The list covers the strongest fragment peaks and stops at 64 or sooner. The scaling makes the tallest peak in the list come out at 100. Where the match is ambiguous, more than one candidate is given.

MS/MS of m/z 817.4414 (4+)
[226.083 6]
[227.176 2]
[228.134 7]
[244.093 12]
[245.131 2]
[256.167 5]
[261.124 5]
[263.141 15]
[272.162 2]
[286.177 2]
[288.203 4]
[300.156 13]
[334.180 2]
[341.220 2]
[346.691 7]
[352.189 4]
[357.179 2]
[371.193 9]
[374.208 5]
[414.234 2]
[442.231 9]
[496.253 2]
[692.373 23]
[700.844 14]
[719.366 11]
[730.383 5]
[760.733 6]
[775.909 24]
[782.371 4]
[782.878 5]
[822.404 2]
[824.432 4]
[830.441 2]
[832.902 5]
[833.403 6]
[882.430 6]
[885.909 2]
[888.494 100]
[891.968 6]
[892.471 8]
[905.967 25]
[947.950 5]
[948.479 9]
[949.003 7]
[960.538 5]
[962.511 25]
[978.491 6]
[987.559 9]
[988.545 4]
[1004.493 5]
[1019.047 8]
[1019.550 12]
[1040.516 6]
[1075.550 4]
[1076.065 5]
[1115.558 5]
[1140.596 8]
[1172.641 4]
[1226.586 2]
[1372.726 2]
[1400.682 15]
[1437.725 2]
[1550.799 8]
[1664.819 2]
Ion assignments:
- 496.253: y4
- 692.373: y6
- 346.691: y6 2+
- 888.494: y8
- 987.559: y9
- 1437.725: b14
- 719.366: b14 2+
- 1550.799: b15
- 775.909: b15 2+
- 824.432: b16 2+
- 905.967: b17 2+
- 962.511: b18 2+
- 1019.047: b19 2+
- 1076.065: b20 2+
- 1140.596: b21 2+
- 760.733: b21 3+
- 226.083: int(NE-H2O)
- 227.176: int(LL)
- 228.134: int(LN)
- 244.093: int(NE)
- 261.124: int(PY)
- 263.141: int(VY)
- 341.220: int(LLN)
- 357.179: int(LNE)
- 374.208: int(LPY)
- 730.383: int(PYLLNE)
- 1019.550: b19 2+ isotope
Proposed peptide: GVLLTHGHEDHLGALPYLLNEVPVPVYGTR (90%)
PTMs: none
Molecular formula: C150H232N40O42
Theoretical neutral mass: 3265.7248 Da
Precursor mass error: +3.6 ppm
Bonds covered: 11 of 29
Source protein: Ribonuclease J (rnj, Q1DC87)
Precursor neutral mass: 3265.736 Da
Further peaks fit a co-eluting peptide: DALAALMVTYPSTHGVFEEEIR (3+, m/z 817.08): y2 288.203, b3 300.156, b4 371.193, b5 442.231, y6 822.404, y8 978.491, y12 1400.682

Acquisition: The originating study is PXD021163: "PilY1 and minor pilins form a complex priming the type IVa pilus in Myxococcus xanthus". Origin (species): Myxococcus xanthus DK 1622. Experimental condition: strain: DK1622 derivative. Proteins were digested with trypsin. The peptides were measured on Q Exactive.